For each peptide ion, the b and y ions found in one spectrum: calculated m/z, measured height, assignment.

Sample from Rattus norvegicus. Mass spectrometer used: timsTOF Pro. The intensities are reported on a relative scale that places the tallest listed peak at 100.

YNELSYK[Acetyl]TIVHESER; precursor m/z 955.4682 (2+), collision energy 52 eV
-----
278.114(45%) b2+
391.194(24%) y3+
407.156(61%) b3+
520.236(50%) y4+
520.240(34%) b4+
607.272(33%) b5+
657.295(63%) y5+
756.363(100%) y6+
770.336(29%) b6+
869.448(27%) y7+
940.441(32%) b7+
970.495(56%) y8+
1041.489(40%) b8+
1140.601(47%) y9+
1154.573(32%) b9+
1303.664(31%) y10+
1390.696(18%) y11+
1390.700(38%) b11+
1503.780(15%) y12+
-----

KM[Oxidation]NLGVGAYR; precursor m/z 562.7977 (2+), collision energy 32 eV
-----
276.138(38%) b2+
338.182(42%) y2+
466.241(66%) y4+
503.265(40%) b4+
565.309(39%) y5+
622.331(52%) y6+
659.354(48%) b6+
716.376(14%) b7+
735.415(34%) y7+
787.413(38%) b8+
849.458(100%) y8+
950.476(6%) b9+
996.493(11%) y9+
-----

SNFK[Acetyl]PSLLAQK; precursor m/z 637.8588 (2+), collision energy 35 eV
-----
202.082(37%) b2+
275.171(25%) y2+
346.208(38%) y3+
349.151(29%) b3+
459.293(44%) y4+
519.256(31%) b4+
572.377(29%) y5+
659.409(41%) y6+
756.461(100%) y7+
926.567(22%) y8+
929.509(22%) b8+
1073.635(18%) y9+
1128.605(18%) b10+
-----

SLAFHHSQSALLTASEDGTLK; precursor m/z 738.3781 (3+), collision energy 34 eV
-----
272.160(18%) b3+
418.266(24%) y4+
454.722(80%) b8++
461.230(84%) y9++
498.238(69%) b9++
533.293(18%) y5+
533.757(35%) b10++
556.288(34%) b5+
590.299(100%) b11++
646.841(68%) b12++
662.336(38%) y6+
697.365(39%) b13++
732.883(54%) b14++
749.368(35%) y7+
820.405(25%) y8+
898.434(47%) b17++
921.452(40%) y9+
1007.005(31%) y19++
1034.536(51%) y10+
1066.506(15%) b10+
1147.620(24%) y11+
1179.591(30%) b11+
1218.658(26%) y12+
-----

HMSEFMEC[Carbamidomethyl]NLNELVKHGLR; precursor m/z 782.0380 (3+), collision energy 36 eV
-----
269.107(52%) b2+
476.290(58%) y8++
482.283(94%) y4+
709.447(63%) y6+
763.290(67%) b6+
822.531(54%) y7+
856.932(52%) y14++
1038.504(100%) y17++
1104.024(34%) y18++
1393.533(40%) b11+
-----

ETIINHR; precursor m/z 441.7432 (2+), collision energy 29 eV
-----
231.098(4%) b2+
312.178(11%) y2+
344.182(5%) b3+
426.221(64%) y3+
457.266(3%) b4+
539.305(100%) y4+
652.389(82%) y5+
708.367(6%) b6+
753.437(12%) y6+
-----

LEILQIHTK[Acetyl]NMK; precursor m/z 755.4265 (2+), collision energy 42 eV
-----
243.134(43%) b2+
278.153(11%) y2+
356.218(40%) b3+
392.196(11%) y3+
469.302(40%) b4+
562.302(39%) y4+
597.361(27%) b5+
663.349(47%) y5+
710.445(18%) b6+
800.408(100%) y6+
847.504(15%) b7+
913.492(57%) y7+
1041.551(25%) y8+
1118.657(7%) b9+
1154.635(22%) y9+
1232.700(6%) b10+
1267.719(17%) y10+
1363.740(14%) b11+
-----